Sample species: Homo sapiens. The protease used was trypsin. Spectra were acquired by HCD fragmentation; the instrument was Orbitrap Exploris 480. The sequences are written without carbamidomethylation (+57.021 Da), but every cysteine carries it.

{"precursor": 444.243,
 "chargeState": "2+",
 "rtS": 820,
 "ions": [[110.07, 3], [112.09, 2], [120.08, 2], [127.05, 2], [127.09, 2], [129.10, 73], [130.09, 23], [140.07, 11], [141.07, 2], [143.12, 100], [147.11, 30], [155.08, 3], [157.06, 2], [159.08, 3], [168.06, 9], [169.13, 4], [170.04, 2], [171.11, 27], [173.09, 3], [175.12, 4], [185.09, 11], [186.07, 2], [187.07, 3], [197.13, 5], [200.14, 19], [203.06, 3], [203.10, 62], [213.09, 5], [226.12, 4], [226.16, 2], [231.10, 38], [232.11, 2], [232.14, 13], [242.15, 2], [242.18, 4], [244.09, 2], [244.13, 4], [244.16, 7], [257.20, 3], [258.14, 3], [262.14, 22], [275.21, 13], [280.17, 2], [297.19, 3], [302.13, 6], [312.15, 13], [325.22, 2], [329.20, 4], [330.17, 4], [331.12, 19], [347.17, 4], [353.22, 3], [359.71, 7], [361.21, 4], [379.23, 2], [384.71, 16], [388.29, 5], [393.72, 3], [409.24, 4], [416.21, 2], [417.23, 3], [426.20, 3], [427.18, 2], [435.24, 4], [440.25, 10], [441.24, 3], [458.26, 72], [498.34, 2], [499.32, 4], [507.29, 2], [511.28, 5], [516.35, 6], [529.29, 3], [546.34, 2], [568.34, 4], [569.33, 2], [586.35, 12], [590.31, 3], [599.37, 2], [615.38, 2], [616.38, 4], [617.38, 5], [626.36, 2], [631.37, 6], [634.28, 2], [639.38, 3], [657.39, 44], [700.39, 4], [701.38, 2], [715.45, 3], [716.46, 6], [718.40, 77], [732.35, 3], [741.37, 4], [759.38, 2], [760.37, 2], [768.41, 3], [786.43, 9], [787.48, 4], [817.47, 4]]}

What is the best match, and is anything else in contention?
TEAKPVDK
Match probability: 0.99
Close rivals: nothing close

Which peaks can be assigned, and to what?
ion	m/z
y1-H2O	129.10
y4	458.26
a2	203.10
y6	657.39
b2	231.10
y1	147.11
y1-NH3	130.09
y2	262.14
y7-H2O++	384.71
int(PVD)	312.15
y5	586.35
y4-H2O	440.25
y7	786.43
b3	302.13
b2-H2O	213.09
parent-H2O++	435.24
y6++	329.20
y3	361.21
b7	741.37
y2-H2O	244.13
y5-H2O	568.34
y6-H2O	639.38
int(AKP)	297.19
y7++	393.72

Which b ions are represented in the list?
b2, b3 and b7.

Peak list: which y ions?
y1, y2, y3, y4, y5, y6 and y7.

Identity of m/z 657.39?
The signal at m/z 657.39 is annotated y6: the last 6 residues (AKPVDK), charge 1+.